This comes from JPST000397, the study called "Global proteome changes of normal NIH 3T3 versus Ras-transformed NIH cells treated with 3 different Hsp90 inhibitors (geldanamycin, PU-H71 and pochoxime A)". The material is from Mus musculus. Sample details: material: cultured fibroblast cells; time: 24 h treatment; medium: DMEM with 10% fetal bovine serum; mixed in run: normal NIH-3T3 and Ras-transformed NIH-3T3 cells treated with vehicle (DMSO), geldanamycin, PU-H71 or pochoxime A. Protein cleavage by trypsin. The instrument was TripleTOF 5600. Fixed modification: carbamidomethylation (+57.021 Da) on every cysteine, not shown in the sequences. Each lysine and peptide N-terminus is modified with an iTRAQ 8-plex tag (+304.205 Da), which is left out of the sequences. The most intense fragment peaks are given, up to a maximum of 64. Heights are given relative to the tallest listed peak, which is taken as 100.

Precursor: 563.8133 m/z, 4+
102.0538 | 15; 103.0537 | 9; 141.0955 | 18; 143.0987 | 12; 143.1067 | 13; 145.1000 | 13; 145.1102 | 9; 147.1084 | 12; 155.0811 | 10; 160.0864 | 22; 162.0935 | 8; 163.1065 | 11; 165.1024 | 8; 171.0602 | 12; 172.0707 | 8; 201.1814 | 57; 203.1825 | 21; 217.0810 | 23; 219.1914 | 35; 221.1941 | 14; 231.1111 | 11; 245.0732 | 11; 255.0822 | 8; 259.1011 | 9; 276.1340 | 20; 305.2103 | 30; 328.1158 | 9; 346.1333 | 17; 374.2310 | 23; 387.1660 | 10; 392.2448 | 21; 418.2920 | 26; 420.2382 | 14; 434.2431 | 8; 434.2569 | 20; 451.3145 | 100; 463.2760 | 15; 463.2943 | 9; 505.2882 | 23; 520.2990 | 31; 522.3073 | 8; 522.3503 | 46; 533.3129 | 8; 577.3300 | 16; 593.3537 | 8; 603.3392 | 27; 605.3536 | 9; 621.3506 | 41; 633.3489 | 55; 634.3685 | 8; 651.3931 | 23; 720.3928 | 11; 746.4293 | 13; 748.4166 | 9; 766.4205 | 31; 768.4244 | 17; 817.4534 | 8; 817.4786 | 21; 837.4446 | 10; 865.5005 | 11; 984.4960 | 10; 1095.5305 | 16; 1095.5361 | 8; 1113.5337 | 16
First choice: EAQLALGNAAADATEAK [99%]
Modifications: only the fixed ones; Molecular formula: C82[13C]14H162N26[15N]2O33; Monoisotopic mass: 2251.2269 Da; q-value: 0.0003; From protein: Laminin subunit gamma-1 (Lamc1, P02468); Order not shown by the fragments: A5-T14
What each peak is:
451.3145,y1
522.3503,y2
651.3931,y3
434.2569,b1
505.2882,b2
633.3489,b3
746.4293,b4
634.3685,y3-NH3
605.3536,a3
102.0538,E immonium
305.2103,intact tag